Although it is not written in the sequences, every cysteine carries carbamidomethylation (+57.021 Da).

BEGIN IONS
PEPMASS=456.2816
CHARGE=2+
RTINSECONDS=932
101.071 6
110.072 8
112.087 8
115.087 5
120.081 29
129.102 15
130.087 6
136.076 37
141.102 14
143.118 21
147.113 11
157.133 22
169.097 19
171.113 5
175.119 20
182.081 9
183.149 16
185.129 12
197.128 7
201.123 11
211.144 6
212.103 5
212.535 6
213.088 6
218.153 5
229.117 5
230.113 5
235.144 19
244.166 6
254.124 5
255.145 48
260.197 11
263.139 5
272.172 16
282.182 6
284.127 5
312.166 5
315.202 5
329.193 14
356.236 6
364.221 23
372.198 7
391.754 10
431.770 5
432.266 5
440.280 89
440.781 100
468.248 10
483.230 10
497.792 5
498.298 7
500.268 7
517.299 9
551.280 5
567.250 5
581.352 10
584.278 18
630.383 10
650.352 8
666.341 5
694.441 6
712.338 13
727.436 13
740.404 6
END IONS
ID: IAPIQELK (very strong, 98%)
Mods: none
Elemental formula: C42H74N10O12
Calculated monoisotopic mass: 910.5488 Da
Error: -0.1 ppm
Explained intensity: 18%
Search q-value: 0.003
Source protein: Tyrosine--tRNA ligase, cytoplasmic (TYS1, P36421)
Protein's organism: Saccharomyces cerevisiae
Observed mass: 910.549 Da
Peptide ends: one end was not made by the enzyme
Order not shown by the fragments: I1-A2, Q5-E6
What each peak is: immonium Q = 101.071, y1-H2O = 129.102, y1-NH3 = 130.087, y1 = 147.113, a2 = 157.133, b2 = 185.129, y2 = 260.197, b3 = 282.182, y6++ = 364.221, y4-NH3 = 500.268, y4 = 517.299, y5 = 630.383, y6 = 727.436

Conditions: The sample was sourced from Saccharomyces cerevisiae. Protease used: trypsin. MS instrument: Q Exactive HF | fragmentation: HCD.